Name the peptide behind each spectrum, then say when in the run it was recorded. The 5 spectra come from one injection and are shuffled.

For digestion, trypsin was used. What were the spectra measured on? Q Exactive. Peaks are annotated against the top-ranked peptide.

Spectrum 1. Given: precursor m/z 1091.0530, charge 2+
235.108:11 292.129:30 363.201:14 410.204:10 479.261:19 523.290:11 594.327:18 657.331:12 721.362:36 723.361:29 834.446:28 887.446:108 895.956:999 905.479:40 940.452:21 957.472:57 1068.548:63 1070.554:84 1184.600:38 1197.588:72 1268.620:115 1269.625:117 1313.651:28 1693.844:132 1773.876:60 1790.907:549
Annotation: 235.108 -> b2, 292.129 -> b3, 410.204 -> int(PPNT), 479.261 -> y4, 523.290 -> int(PPNTL), 594.327 -> int(PPNTLA), 721.362 -> y6, 834.446 -> y7, 887.446 -> y16-NH3(2+), 895.956 -> y16(2+), 905.479 -> y8, 1068.548 -> y9, 1197.588 -> y10, 1268.620 -> y11, 1269.625 -> y11+i, 1693.844 -> y15, 1773.876 -> y16-NH3, 1790.907 -> y16
Rank 1: SFGVPPNTLAEYALNQFANK - 99%
tR = 63.3 min

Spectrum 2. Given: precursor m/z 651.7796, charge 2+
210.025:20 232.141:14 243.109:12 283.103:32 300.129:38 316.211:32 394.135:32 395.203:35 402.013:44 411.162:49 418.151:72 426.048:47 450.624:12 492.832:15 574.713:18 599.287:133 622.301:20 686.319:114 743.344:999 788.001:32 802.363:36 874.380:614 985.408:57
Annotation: 232.141 -> y2, 243.109 -> int(NQ), 283.103 -> b3-H2O, 300.129 -> int(GNQ), 395.203 -> y3, 411.162 -> b4-H2O, 599.287 -> y5, 686.319 -> y6, 743.344 -> y7, 874.380 -> y8, 985.408 -> y9-NH3
Rank 1: EGNQMGSGFYGR - 99%
tR = 29.3 min

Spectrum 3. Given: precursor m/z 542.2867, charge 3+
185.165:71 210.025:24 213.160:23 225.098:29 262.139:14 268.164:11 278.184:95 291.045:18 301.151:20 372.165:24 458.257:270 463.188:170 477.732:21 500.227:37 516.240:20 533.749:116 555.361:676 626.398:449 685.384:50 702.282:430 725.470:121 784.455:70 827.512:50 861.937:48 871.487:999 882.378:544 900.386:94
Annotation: 225.098 -> b2, 268.164 -> int(VAP), 278.184 -> y5(2+), 372.165 -> b3, 500.227 -> b4, 555.361 -> y5, 626.398 -> y6, 702.282 -> b6, 725.470 -> y7, 882.378 -> b8-H2O, 900.386 -> b8
Rank 1: SHFQSDPTVAPGLLR - 99%
tR = 38.8 min

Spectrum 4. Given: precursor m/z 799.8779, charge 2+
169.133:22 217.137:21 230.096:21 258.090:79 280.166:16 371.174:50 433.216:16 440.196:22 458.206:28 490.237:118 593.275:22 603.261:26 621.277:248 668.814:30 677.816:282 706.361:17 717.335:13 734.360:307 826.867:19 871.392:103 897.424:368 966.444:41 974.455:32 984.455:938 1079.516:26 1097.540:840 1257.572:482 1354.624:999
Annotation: 217.137 -> a2, 230.096 -> int(PC[Carbamidomethyl]-CO), 258.090 -> int(PC[Carbamidomethyl]), 371.174 -> int(PC[Carbamidomethyl]L), 433.216 -> y4, 458.206 -> int(PC[Carbamidomethyl]LS), 490.237 -> y5, 603.261 -> y6-H2O, 621.277 -> y6, 668.814 -> y12-H2O(2+), 677.816 -> y12(2+), 717.335 -> y7-NH3, 734.360 -> y7, 897.424 -> y8, 966.444 -> y9-H2O, 984.455 -> y9, 1097.540 -> y10, 1257.572 -> y11, 1354.624 -> y12
Rank 1: LMPC[Carbamidomethyl]LSYLMGGSNR - 99%
tR = 55.7 min

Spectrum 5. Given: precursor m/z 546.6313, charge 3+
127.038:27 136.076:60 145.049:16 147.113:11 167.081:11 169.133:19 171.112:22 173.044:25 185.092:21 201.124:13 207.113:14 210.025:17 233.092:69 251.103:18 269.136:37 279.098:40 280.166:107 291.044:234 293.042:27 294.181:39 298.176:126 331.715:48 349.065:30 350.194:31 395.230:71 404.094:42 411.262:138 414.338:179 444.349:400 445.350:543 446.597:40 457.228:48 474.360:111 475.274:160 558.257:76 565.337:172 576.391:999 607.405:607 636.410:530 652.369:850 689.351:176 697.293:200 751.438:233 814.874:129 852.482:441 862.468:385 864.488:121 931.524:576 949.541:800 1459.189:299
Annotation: 136.076 -> Imm-Y, 147.113 -> y1, 251.103 -> a2, 279.098 -> b2, 280.166 -> int(PSL-H2O), 294.181 -> y2, 298.176 -> int(PSL), 395.230 -> y3, 411.262 -> int(PSLL), 475.274 -> y9(2+), 558.257 -> b5-H2O, 565.337 -> y5, 652.369 -> y6, 689.351 -> b6, 751.438 -> y7, 852.482 -> y8, 931.524 -> y9-H2O, 949.541 -> y9
Rank 1: YDPSLLPTVSGITFK - 99%
tR = 55.8 min